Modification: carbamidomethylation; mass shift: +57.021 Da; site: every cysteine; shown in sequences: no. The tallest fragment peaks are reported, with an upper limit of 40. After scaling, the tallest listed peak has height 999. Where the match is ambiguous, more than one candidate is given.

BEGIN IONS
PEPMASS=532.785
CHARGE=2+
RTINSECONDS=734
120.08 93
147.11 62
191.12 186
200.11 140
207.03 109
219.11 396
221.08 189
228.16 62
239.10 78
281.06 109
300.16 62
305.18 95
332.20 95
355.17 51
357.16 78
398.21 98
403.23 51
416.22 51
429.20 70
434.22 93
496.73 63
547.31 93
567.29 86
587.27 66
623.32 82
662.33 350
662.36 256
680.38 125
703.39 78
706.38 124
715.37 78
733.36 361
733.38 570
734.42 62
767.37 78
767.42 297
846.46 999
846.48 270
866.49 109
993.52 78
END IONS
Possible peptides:
* AFIADIETGK | 0.50
* AFIADLETGK | 0.50
Fragment matches, taking the likeliest candidate: 147.11 y1, 305.18 y3, 434.22 y4, 547.31 y5, 662.33 y6, 733.38 y7, 846.46 y8, 993.52 y9, 219.11 b2, 332.20 b3, 403.23 b4, 416.22 y4-H2O, 715.37 y7-H2O, 191.12 a2, 300.16 int. IAD

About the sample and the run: Sample from Pseudomonas syringae. The protease used was trypsin. The instrument was TripleTOF 5600.